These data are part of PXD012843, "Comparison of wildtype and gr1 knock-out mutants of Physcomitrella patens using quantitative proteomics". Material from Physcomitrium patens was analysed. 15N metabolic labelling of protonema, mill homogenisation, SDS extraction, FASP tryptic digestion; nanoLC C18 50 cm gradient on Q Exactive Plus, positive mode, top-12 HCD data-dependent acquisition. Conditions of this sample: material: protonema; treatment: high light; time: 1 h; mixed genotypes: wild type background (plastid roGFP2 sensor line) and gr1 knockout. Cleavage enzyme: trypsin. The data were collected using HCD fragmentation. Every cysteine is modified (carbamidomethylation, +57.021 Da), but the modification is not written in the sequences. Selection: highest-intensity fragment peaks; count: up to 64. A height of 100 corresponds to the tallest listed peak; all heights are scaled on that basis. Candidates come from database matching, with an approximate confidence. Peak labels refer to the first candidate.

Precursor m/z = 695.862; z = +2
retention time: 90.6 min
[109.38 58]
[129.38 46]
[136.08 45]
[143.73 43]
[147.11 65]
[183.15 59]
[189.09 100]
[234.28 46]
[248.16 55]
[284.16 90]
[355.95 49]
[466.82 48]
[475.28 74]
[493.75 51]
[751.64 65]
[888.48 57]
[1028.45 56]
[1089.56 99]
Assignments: y1+ (147.11), b2+ (189.09), y2+ (248.16), b3-H2O+ (284.16), y4+ (475.28), y8+ (888.48), y10+ (1089.56)
What it could be:
* TSLSNNEGINLTK, 99%
Mods: none
Elemental formula: C57H99N17O23
Theoretical neutral mass: 1389.7100 Da
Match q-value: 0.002
Residues the ladder does not order: T1-S2, S4-N5, N6-I9, N10-L11